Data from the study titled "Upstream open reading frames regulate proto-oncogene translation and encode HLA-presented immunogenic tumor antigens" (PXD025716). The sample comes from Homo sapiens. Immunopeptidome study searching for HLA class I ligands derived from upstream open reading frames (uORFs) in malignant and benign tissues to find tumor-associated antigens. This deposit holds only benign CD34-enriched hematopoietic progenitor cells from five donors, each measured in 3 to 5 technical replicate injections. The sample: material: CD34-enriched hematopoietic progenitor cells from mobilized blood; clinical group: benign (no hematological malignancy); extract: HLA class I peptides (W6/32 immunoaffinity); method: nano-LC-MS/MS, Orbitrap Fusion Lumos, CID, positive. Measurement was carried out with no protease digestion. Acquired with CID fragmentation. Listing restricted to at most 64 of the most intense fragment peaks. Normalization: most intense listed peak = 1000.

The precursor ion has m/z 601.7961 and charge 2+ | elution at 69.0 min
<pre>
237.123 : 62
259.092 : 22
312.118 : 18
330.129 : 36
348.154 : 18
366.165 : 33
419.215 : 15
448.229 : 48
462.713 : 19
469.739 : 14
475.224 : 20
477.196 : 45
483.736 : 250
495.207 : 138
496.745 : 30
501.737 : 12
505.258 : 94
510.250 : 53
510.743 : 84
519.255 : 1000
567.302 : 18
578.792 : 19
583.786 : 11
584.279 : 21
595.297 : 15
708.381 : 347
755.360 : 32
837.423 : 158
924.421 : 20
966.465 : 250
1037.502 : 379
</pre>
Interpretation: RYQFLEEAF
Posterior probability: 0.60
Lower-ranked matches: RYQFIEEAF [0.35]
Precursor neutral mass: 1201.578 Da
Peak assignments, assuming the first:
<pre>
237.123 : 62 [y2]
259.092 : 22 [internal EE]
312.118 : 18 [internal EEA-18]
330.129 : 36 [internal EEA]
348.154 : 18 [y3-18]
366.165 : 33 [y3]
419.215 : 15 [b6^2+]
448.229 : 48 [b3]
462.713 : 19 [?]
469.739 : 14 [?]
475.224 : 20 [b7-17^2+]
477.196 : 45 [y4-18]
483.736 : 250 [b7^2+]
495.207 : 138 [y4]
496.745 : 30 [?]
501.737 : 12 [?]
505.258 : 94 [?]
510.250 : 53 [b8-18^2+]
510.743 : 84 [b8-17^2+]
519.255 : 1000 [b8^2+]
567.302 : 18 [a4]
578.792 : 19 [?]
583.786 : 11 [?]
584.279 : 21 [?]
595.297 : 15 [b4]
708.381 : 347 [b5]
755.360 : 32 [y6]
837.423 : 158 [b6]
924.421 : 20 [?]
966.465 : 250 [b7]
1037.502 : 379 [b8]
</pre>